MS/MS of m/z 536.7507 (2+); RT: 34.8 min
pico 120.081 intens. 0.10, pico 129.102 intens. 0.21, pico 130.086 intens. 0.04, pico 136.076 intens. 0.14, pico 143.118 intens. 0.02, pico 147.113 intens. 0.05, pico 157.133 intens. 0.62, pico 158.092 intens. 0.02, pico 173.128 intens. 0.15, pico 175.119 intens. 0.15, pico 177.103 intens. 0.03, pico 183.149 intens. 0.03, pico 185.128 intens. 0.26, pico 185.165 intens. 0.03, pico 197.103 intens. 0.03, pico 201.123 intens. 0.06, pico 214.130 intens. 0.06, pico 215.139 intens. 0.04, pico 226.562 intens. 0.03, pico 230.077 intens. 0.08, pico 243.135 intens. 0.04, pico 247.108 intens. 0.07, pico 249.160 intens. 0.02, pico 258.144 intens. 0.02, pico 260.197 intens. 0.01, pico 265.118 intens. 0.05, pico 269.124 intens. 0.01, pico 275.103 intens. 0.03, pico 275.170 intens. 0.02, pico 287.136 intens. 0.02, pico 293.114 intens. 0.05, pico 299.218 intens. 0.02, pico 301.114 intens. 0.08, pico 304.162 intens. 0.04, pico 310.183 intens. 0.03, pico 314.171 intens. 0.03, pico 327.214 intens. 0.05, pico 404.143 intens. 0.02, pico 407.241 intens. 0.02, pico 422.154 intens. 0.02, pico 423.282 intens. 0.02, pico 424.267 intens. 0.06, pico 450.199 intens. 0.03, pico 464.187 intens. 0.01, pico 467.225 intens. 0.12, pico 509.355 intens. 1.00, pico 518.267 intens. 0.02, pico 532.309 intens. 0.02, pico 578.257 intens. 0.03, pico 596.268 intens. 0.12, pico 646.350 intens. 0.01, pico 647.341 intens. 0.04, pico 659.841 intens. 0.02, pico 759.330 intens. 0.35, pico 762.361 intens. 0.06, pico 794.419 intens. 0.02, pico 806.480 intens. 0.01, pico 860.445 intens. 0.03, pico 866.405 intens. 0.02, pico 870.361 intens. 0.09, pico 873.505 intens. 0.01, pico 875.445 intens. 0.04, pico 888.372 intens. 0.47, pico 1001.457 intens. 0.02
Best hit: ALEYEYER - 0.99
Chemical formula: C48H69N11O17
Precursor mass error: -0.4 ppm
Cleavages seen: 7 of 7
From protein: Aspartyl/glutamyl-tRNA(Asn/Gln) amidotransferase subunit B (gatB, H9UEJ8)
Organism: Fervidobacterium pennivorans
Observed mass: 1071.487 Da
Residues the ladder does not order: none
Annotation:
y1	175.119
y2	304.162
y3	467.225
y4	596.268
y5	759.330
y6	888.372
y7	1001.457
b2	185.128
b3	314.171
y1-NH3	158.092
y2-NH3	287.136
y3-NH3	450.199
y4-H2O	578.257
y6-H2O	870.361
a2	157.133
int. LE-CO	215.139
int. LE	243.135
int. EY-CO	265.118
int. EY-H2O	275.103
int. EY	293.114
int. EYE-H2O	404.143
int. EYE	422.154
immonium Y	136.076

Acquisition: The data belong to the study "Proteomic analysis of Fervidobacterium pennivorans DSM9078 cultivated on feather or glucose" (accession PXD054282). The sample was taken from Fervidobacterium pennivorans DSM 9078. Peptides were produced with trypsin as the protease. Instrument: Orbitrap Exploris 480.